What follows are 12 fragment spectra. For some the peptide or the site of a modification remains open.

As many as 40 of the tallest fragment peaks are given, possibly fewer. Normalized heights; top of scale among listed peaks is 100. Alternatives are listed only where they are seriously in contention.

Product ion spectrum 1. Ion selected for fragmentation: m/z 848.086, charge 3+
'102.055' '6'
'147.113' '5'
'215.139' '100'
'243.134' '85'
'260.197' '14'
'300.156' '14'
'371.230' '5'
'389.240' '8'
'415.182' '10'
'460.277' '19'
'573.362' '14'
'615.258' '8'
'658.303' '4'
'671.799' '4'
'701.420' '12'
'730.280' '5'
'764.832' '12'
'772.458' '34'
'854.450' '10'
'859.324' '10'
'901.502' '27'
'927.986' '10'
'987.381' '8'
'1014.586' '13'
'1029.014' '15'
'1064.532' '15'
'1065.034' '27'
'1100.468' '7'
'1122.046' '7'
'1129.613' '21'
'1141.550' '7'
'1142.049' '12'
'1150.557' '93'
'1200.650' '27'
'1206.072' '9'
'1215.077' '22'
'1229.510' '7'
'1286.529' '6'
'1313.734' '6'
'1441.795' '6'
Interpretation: LEGDASDFHEQIADLQ(deam)AQIAELK (0.99)
Annotation: 102.055 is Imm-E, 147.113 is y1, 215.139 is a2, 243.134 is b2, 260.197 is y2, 300.156 is b3, 371.230 is y3-18, 389.240 is y3, 415.182 is b4, 460.277 is y4, 573.362 is y5, 615.258 is b11^2, 671.799 is b12^2, 701.420 is y6, 764.832 is b14^2, 772.458 is y7, 854.450 is y15^2, 901.502 is y8, 927.986 is y16^2, 1014.586 is y9, 1029.014 is y18^2, 1064.532 is y19^2, 1065.034 is y19^2 isotope, 1122.046 is y20^2, 1129.613 is y10, 1141.550 is y21-18^2, 1142.049 is y21-17^2, 1150.557 is y21^2, 1200.650 is y11, 1206.072 is y22-18^2, 1215.077 is y22^2, 1229.510 is b11, 1313.734 is y12, 1441.795 is y13

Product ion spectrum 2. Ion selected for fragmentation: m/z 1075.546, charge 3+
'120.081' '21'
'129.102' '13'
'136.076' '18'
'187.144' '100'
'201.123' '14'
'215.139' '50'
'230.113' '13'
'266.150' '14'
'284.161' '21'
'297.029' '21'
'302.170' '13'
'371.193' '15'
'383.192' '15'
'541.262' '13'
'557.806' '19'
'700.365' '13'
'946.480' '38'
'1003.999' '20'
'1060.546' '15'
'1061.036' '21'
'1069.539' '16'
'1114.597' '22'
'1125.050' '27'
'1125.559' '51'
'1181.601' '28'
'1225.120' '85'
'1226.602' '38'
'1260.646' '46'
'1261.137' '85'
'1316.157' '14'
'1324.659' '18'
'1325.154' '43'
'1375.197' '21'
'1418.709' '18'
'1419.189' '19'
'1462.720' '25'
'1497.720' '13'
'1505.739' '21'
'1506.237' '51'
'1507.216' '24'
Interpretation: TLSSSTQASIEIDSLYEGIDFYTSITRAR (0.90)
Annotation: 120.081 is Imm-F, 136.076 is Imm-Y, 187.144 is a2, 201.123 is int. LS, 215.139 is b2, 230.113 is int. TQ, 284.161 is b3-18, 302.170 is b3, 371.193 is b4-18, 557.806 is y9^2, 700.365 is y12^2, 946.480 is y16^2, 1003.999 is y17^2, 1060.546 is y18^2, 1069.539 is prec-18^3, 1114.597 is y9, 1125.050 is y19^2, 1125.559 is y19^2 isotope, 1181.601 is y20^2, 1225.120 is y21^2, 1260.646 is y22^2, 1261.137 is y22^2 isotope, 1316.157 is y23-17^2, 1324.659 is y23^2, 1325.154 is y23^2 isotope, 1375.197 is y24^2, 1418.709 is y25^2, 1505.739 is y27^2, 1506.237 is y27^2 isotope

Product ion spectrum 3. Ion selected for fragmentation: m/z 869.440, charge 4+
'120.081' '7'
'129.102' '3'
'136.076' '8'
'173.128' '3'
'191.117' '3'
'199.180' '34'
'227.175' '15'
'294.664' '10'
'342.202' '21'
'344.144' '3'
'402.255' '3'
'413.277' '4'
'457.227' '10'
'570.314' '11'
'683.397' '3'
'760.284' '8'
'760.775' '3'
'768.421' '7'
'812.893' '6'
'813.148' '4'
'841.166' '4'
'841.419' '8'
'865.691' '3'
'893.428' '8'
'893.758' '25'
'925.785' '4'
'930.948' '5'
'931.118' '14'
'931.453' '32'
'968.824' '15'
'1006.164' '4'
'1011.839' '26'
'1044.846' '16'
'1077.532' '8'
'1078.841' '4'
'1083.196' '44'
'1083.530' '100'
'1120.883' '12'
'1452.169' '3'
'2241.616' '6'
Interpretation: ILDVEIIFNERGSKGFGFVTFENSADADRAR selected as M+1 (0.60); or ILDVEIIFN(deam)ERGSKGFGFVTFENSADADRAR (0.15); or ILDVEIIFNERGSKGFGFVTFEN(deam)SADADRAR (0.15)
Annotation, taking the likeliest candidate: 120.081 is Imm-F, 199.180 is a2, 227.175 is b2, 294.664 is y5^2, 342.202 is b3, 344.144 is int. DVE, 402.255 is y3, 457.227 is int. LDVE, 570.314 is b5, 683.397 is b6, 893.428 is y24^3, 893.758 is y24^3 isotope, 931.118 is y25^3, 931.453 is y25^3 isotope, 968.824 is y26^3, 1011.839 is y27^3, 1044.846 is y28^3, 1083.196 is y29^3, 1083.530 is y29^3 isotope, 1120.883 is y30^3

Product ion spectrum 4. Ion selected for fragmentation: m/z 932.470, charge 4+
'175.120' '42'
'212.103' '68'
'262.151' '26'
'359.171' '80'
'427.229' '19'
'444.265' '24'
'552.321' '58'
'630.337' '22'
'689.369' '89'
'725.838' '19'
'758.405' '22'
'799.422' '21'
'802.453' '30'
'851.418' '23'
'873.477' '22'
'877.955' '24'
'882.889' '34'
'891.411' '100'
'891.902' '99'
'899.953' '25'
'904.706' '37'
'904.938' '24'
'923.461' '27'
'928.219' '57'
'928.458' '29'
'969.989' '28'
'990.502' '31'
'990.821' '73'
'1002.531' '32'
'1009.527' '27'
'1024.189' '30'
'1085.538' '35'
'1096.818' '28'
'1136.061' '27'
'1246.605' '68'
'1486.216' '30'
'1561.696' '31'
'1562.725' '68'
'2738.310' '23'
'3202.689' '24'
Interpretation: IPNFWVTTFVNHPQVSALLGEEDEEALHYLTR selected as M+1 (0.80); or IPNFWVTTFVNHPQ(deam)VSALLGEEDEEALHYLTR (0.05)
Annotation, taking the likeliest candidate: 175.120 is y1, 359.171 is int. PNF, 552.321 is y4, 689.369 is y5, 802.453 is y6, 969.989 is b17^2, 990.502 is y26^3, 1002.531 is y8, 1085.538 is y28^3, 1246.605 is y10, 1561.696 is y13

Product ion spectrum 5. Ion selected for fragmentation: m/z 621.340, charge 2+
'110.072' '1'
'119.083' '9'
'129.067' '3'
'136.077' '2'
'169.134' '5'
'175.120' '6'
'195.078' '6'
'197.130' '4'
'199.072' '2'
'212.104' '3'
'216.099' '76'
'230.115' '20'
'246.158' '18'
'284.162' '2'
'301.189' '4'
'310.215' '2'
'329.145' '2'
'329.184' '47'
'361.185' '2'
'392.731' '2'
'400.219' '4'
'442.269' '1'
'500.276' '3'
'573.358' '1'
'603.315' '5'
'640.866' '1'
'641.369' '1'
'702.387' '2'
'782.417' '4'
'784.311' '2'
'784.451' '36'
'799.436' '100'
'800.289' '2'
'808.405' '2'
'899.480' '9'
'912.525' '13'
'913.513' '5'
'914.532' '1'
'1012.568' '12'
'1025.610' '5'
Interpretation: TNIIPVIEDAR selected as M+1 (0.90)
Annotation: 169.134 is int. PV-28, 175.120 is y1, 197.130 is int. PV, 199.072 is b2-17, 216.099 is b2, 246.158 is y2, 301.189 is a3, 310.215 is int. IPV, 329.184 is b3, 361.185 is y3, 400.219 is y7^2, 442.269 is b4, 603.315 is y5, 702.387 is y6, 782.417 is y7-17, 799.436 is y7, 912.525 is y8, 1025.610 is y9
Likely co-fragmented peptide: TQIDPNWVIR [z=2] - 230.115 is b2, 573.358 is y4, 784.451 is y6, 899.480 is y7, 1012.568 is y8

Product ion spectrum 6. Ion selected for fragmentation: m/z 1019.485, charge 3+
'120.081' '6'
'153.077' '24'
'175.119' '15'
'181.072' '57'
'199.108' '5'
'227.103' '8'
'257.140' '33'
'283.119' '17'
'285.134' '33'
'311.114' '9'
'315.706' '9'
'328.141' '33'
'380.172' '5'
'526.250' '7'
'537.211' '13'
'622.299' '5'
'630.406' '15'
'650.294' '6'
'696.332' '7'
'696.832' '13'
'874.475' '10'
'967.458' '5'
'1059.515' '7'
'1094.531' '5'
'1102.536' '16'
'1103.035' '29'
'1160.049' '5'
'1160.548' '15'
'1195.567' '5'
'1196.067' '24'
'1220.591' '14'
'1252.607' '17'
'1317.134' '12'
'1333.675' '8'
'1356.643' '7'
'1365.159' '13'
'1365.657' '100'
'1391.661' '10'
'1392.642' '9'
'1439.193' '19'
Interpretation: (carb)-HFPELADSAINAQLDLC(cam)EDEDVSIRR (0.90)
Annotation: 120.081 is Imm-F, 153.077 is a1, 175.119 is y1, 181.072 is b1, 315.706 is y5^2, 328.141 is b2, 526.250 is int. PELAD, 630.406 is y5, 696.332 is y11^2, 874.475 is y7, 1102.536 is y19^2, 1103.035 is y19^2 isotope, 1160.049 is y20^2, 1195.567 is y21^2, 1356.643 is y24-17^2, 1365.159 is y24^2, 1391.661 is y11

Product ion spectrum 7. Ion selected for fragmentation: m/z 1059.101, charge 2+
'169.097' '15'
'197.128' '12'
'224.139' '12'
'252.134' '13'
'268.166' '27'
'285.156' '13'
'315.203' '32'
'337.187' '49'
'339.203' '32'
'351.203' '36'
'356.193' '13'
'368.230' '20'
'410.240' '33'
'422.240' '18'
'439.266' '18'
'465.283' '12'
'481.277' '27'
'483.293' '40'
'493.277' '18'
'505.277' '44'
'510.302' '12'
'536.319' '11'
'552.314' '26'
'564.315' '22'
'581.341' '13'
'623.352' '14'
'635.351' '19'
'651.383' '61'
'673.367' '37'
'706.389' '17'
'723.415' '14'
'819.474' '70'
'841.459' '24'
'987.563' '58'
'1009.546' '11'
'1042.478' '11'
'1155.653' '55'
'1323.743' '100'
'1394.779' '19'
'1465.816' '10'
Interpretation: (carb)-KPVAAAAAAPAPAPAPAPAPAPAK (0.95)
Annotation: 169.097 is int. AP, 197.128 is int. PV, 252.134 is b2-17, 268.166 is int. PVA, 285.156 is int. AAAA, 315.203 is y3, 337.187 is int. APAP, 339.203 is int. PVAA, 351.203 is b3-17, 368.230 is b3, 410.240 is int. PVAAA, 422.240 is b4-17, 439.266 is b4, 481.277 is int. PVAAAA, 483.293 is y5, 493.277 is b5-17, 505.277 is int. PAPAPA, 510.302 is b5, 564.315 is b6-17, 581.341 is b6, 635.351 is b7-17, 651.383 is y7, 706.389 is b8-17, 723.415 is b8, 819.474 is y9, 987.563 is y11, 1155.653 is y13, 1323.743 is y15, 1394.779 is y16, 1465.816 is y17

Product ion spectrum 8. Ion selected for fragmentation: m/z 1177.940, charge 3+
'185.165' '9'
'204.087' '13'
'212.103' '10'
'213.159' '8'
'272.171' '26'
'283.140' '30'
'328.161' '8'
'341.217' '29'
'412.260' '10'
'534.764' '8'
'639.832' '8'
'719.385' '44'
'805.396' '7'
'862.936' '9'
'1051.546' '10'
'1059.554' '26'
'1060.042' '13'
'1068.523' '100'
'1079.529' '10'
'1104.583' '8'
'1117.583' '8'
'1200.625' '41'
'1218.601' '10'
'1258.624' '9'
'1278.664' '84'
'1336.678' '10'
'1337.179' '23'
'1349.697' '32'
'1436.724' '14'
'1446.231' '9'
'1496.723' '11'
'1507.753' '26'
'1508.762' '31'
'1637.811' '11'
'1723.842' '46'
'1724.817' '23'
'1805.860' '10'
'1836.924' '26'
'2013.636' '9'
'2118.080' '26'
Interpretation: VIQAQTAFSANPANPAILSEASAPIPHDGNLYPR selected as M+1 (0.90)
Annotation: 185.165 is a2, 212.103 is int. NP, 213.159 is b2, 272.171 is y2, 283.140 is int. ANP, 328.161 is int. QAQ, 341.217 is b3, 412.260 is b4, 534.764 is y9^2, 639.832 is y11^2, 719.385 is y6, 1059.554 is y20^2, 1068.523 is y9, 1200.625 is y23^2, 1278.664 is y11, 1336.678 is y26^2, 1337.179 is y26^2 isotope, 1349.697 is y12, 1436.724 is y13, 1507.753 is y14, 1508.762 is y14 isotope, 1723.842 is y16, 1836.924 is y17, 2118.080 is y20

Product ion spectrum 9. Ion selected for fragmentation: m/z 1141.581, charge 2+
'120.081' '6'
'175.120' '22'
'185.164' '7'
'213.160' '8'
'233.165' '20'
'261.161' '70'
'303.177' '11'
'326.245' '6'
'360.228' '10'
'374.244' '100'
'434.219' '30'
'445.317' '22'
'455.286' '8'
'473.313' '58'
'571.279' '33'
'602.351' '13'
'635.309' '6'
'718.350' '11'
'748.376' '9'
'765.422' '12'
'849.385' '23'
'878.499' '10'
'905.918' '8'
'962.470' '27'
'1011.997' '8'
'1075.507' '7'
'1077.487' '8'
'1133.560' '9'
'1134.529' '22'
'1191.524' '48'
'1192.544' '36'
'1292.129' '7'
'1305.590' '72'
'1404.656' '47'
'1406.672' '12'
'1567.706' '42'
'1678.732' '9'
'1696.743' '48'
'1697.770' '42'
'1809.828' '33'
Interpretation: LFLVIEYVNGGDLMFHMQR (0.99)
Annotation: 120.081 is Imm-F, 175.120 is y1, 185.164 is int. LV-28, 213.160 is int. LV, 233.165 is a2, 261.161 is b2, 303.177 is y2, 326.245 is int. LVI, 360.228 is int. FLV, 374.244 is b3, 434.219 is y3, 445.317 is a4, 455.286 is int. LVIE, 473.313 is b4, 571.279 is y4, 718.350 is y5, 849.385 is y6, 878.499 is b7, 962.470 is y7, 1077.487 is y8, 1134.529 is y9, 1191.524 is y10, 1305.590 is y11, 1404.656 is y12, 1567.706 is y13, 1678.732 is y14-18, 1696.743 is y14, 1809.828 is y15

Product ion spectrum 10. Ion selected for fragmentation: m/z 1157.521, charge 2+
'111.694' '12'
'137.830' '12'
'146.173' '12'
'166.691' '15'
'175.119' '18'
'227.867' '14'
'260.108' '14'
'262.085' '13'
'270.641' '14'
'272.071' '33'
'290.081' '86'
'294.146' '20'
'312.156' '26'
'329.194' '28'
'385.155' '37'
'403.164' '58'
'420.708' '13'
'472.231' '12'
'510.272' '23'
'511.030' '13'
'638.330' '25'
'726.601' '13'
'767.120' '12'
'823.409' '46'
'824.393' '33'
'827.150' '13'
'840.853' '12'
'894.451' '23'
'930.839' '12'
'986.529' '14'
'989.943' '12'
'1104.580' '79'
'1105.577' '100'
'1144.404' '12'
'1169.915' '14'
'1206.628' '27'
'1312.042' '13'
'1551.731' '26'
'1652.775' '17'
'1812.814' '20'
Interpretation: EC(cam)LVC(cam)TGC(cam)Q(deam)TPLAGQQFTSR (0.90); or EC(cam)LVC(cam)TGC(cam)QTPLAGQ(deam)QFTSR (0.10)
The doubt is over which residue is modified.
Annotation, taking the likeliest candidate: 175.119 is y1, 260.108 is int. VC(cam), 262.085 is a2, 272.071 is b2-18, 290.081 is b2, 385.155 is b3-18, 403.164 is b3, 510.272 is y4, 638.330 is y5, 823.409 is y7, 894.451 is y8, 1104.580 is y10, 1105.577 is y10 isotope, 1551.731 is y14, 1652.775 is y15, 1812.814 is y16

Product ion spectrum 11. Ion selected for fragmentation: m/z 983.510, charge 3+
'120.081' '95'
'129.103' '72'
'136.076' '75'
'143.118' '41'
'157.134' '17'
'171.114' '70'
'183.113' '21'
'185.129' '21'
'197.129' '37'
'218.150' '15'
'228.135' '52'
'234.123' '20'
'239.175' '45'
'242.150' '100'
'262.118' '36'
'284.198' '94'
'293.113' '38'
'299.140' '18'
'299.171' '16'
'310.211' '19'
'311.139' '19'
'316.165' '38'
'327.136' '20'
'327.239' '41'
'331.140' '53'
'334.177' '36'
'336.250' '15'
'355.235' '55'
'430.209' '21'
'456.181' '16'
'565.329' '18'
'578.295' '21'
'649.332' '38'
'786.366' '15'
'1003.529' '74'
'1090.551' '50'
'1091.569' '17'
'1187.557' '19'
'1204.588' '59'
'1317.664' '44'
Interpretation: LGLALN(deam)FSVFYYEILNSPEKAC(cam)SLAK (0.75); or LGLALNFSVFYYEILNSPEKAC(cam)SLAK selected as M+1 (0.15)
The 1 Da shift has two readings: isotope or deamidation.
Annotation, taking the likeliest candidate: 120.081 is Imm-F, 129.103 is y1-18, 136.076 is Imm-Y, 143.118 is a2, 157.134 is int. LA-28, 171.114 is b2, 185.129 is int. LA, 218.150 is y2, 228.135 is int. LN, 242.150 is int. GLA, 284.198 is b3, 293.113 is int. YE, 299.140 is int. YY-28, 311.139 is int. FY, 316.165 is y6-18^2, 327.136 is int. YY, 327.239 is a4, 334.177 is int. FSV, 355.235 is b4, 565.329 is b6-18, 578.295 is y5, 649.332 is y6, 1003.529 is y9, 1090.551 is y10, 1187.557 is y11-17, 1204.588 is y11, 1317.664 is y12

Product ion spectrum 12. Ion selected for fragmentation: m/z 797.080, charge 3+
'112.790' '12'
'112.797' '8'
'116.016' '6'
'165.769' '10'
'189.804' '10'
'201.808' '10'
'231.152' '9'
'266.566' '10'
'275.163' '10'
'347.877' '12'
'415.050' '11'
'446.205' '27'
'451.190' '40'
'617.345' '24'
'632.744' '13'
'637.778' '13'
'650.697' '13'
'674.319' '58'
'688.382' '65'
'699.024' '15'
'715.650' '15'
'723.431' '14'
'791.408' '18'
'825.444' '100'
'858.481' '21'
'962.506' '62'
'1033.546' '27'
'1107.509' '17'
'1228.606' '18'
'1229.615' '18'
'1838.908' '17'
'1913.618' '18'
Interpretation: SRSDIDVNAAAGAKAHHAAGQSVR (0.90)
Annotation: 446.205 is b4, 617.345 is y6, 674.319 is b6, 688.382 is y7, 791.408 is prec-17^3, 825.444 is y8, 962.506 is y9, 1033.546 is y10, 1228.606 is b13, 1229.615 is b13 isotope

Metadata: This sample is of Homo sapiens origin. Proteolysis was carried out with trypsin. The spectra were recorded with HCD fragmentation.